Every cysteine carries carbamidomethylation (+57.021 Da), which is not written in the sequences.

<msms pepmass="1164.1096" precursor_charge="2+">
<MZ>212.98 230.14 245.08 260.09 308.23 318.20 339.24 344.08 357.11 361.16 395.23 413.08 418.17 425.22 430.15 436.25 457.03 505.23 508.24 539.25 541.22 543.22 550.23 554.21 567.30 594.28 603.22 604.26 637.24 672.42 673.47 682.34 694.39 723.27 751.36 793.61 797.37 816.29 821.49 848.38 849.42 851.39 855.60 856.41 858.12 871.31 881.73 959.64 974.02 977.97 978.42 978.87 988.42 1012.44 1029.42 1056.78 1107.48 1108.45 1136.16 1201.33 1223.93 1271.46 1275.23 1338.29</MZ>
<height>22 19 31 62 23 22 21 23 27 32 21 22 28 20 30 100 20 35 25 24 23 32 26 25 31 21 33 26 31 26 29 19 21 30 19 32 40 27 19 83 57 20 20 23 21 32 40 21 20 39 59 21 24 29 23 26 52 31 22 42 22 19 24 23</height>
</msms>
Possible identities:
1) MQLPPLQPFANIEPFVSGDVK (0.99)
Modified residues: none
Calculated mass: 2326.2031 Da
Mass error: +0.6 ppm
Protein's organism: Trichodesmium erythraeum
Observed mass: 2326.205 Da
Labelled peaks: 361.16 = y3 | 418.17 = y4 | 505.23 = y5 | 751.36 = y7 | 848.38 = y8 | 603.22 = y11²⁺ | 978.42 = y18²⁺ | 260.09 = b2 | 567.30 = b5 | 344.08 = y3-NH3 | 550.23 = b5-NH3 | 539.25 = a5 | 849.42 = y8 M+1

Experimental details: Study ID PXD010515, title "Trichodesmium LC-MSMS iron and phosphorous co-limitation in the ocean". The sample was prepared from Trichodesmium erythraeum IMS101. Conditions of this sample: strain: IMS101. Digestion protease: trypsin. Spectra were acquired on Orbitrap Fusion. Fragments were measured at unit resolution, so match them within 0.5 m/z.